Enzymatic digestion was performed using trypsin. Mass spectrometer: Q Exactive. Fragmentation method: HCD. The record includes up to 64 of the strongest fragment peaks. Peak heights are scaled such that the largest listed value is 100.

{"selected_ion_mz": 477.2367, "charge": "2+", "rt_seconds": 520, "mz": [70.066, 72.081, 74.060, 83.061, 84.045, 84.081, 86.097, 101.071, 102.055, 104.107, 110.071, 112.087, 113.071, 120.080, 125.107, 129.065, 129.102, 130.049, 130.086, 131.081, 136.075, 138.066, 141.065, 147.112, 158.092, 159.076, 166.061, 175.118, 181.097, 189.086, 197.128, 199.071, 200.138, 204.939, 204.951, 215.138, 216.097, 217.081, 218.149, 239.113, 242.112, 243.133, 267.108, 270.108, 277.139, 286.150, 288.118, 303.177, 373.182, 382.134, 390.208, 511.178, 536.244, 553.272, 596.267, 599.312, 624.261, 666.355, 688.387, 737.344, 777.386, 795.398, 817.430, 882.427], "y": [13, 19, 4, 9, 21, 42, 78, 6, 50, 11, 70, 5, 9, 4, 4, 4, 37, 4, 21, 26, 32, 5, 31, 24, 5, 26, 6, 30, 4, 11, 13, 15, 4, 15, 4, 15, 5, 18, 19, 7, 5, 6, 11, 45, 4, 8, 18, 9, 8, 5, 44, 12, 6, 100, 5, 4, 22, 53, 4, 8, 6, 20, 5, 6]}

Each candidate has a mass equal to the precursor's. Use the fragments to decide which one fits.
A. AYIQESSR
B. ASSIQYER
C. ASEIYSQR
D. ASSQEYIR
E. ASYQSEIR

Select C (ASEIYSQR). Series b and y, matched ions: 2 for A, 4 for B, 10 for C, 4 for D and 4 for E.

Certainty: 99%
Peak annotations: 175.12 [y1 +R]; 303.18 [y2 +Q]; 390.21 [y3 +S]; 553.27 [y4 +Y]; 277.14 [y4 2+]; 666.36 [y5 +I]; 795.40 [y6 +E]; 882.43 [y7 +S]; 159.08 [b2 +AS]; 288.12 [b3 +E]; 158.09 [y1-NH3]; 286.15 [y2-NH3]; 373.18 [y3-NH3]; 536.24 [y4-NH3]; 777.39 [y6-H2O]; 141.07 [b2-H2O]; 270.11 [b3-H2O]; 131.08 [a2]; 189.09 [int. SE-CO]; 199.07 [int. SE-H2O]; 215.14 [int. EI-CO]; 216.10 [int. SQ]; 217.08 [int. SE]; 243.13 [int. EI]; 84.05 [immonium E-H2O]; 86.10 [immonium L/I]; 101.07 [immonium Q]; 102.06 [immonium E]; 112.09 [immonium R-NH3]; 136.08 [immonium Y]
Probably co-isolated: HEDELLAK [z=2] - 147.11 [y1]; 218.15 [y2]; 267.11 [b2]; 382.13 [b3]; 511.18 [b4]; 624.26 [b5]; 688.39 [y6]; 737.34 [b6]; 817.43 [y7]